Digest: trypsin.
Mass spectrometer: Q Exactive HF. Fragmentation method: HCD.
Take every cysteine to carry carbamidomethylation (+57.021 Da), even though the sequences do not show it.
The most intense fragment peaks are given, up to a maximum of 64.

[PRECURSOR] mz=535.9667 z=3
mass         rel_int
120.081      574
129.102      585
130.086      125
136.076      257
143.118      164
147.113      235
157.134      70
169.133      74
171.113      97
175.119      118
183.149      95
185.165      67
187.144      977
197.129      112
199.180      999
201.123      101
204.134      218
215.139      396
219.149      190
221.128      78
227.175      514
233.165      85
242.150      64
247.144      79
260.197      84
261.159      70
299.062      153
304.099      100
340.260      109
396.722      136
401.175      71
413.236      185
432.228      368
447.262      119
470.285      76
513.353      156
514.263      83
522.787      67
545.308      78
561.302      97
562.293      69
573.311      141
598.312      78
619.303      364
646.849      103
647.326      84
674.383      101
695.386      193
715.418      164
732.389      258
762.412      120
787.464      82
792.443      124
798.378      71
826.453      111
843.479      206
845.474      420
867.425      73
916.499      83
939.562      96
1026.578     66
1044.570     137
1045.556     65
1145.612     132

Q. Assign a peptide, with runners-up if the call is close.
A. TLVFTGAELLNKDGK, probability 99%

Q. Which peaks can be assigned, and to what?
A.
imm(F)	120.081
y1-H2O	129.102
y1-NH3	130.086
y1	147.113
a2	187.144
b2-H2O	197.129
y2	204.134
b2	215.139
y10 2+	522.787
y5	561.302
y11 2+	573.311
y12 2+	646.849
y6	674.383
y7	787.464
y10	1044.570
y11	1145.612

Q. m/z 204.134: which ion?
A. The identity of the m/z 204.134 peak is y2: the last 2 residues (GK), charge 1+.

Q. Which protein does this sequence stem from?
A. Acyl-coenzyme A thioesterase 13 (pdam_00010257, A0A3M6TB37, Pocillopora damicornis), residues 115 to 129; number of other genes with the same peptide: 2.